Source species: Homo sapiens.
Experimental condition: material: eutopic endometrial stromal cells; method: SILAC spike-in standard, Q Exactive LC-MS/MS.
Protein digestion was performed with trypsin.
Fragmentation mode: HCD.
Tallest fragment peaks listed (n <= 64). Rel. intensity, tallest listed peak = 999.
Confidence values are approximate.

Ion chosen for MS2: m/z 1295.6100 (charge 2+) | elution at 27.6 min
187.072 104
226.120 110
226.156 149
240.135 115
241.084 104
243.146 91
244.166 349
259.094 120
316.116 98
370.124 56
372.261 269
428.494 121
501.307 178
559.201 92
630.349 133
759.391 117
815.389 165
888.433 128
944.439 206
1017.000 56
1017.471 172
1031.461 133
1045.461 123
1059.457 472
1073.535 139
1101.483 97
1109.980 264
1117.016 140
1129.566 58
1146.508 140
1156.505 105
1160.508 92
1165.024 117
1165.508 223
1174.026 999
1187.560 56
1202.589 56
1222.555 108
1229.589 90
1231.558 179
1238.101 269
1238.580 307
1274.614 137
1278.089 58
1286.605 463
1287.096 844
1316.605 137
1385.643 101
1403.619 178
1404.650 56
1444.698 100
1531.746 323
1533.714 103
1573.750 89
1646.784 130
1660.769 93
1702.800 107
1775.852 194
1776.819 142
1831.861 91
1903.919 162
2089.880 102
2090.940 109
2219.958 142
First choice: DAEENKKEDKEKEEEEEEKPK
Confidence: confident
Formula: C106H172N28O47
Calculated monoisotopic mass: 2589.1930 Da
Precursor mass error: +4.8 ppm
Explained intensity: 76%
Bond coverage: 20 of 20
Protein: Caldesmon (CALD1, Q05682)
Location: 179-199
Fragment ions: b2 at 187.07, y2-H2O at 226.16, internal EE-H2O at 241.08, internal NK at 243.15, y2 at 244.17, internal EE at 259.09, b3 at 316.12, y3 at 372.26, y4 at 501.31, b5 at 559.20, y5 at 630.35, y6 at 759.39, b7 at 815.39, y7 at 888.43, b8 at 944.44, y8 at 1017.47, a9 at 1031.46, b17 2+ at 1045.46, b9 at 1059.46, y17 2+ at 1073.54, b18-NH3 2+ at 1101.48, b18 2+ at 1109.98, y9 at 1146.51, b19-H2O 2+ at 1165.02, b19-NH3 2+ at 1165.51, b19 2+ at 1174.03, b10 at 1187.56, y19 2+ at 1202.59, b20 2+ at 1222.56, y20-NH3 2+ at 1229.59, y20 2+ at 1238.10, y10 at 1274.61, parent-H2O 2+ at 1286.61, parent-NH3 2+ at 1287.10, b11 at 1316.61, y11-H2O at 1385.64, b12 at 1444.70, y12 at 1531.75, b13 at 1573.75, y13 at 1646.78, b14 at 1702.80, y15 at 1903.92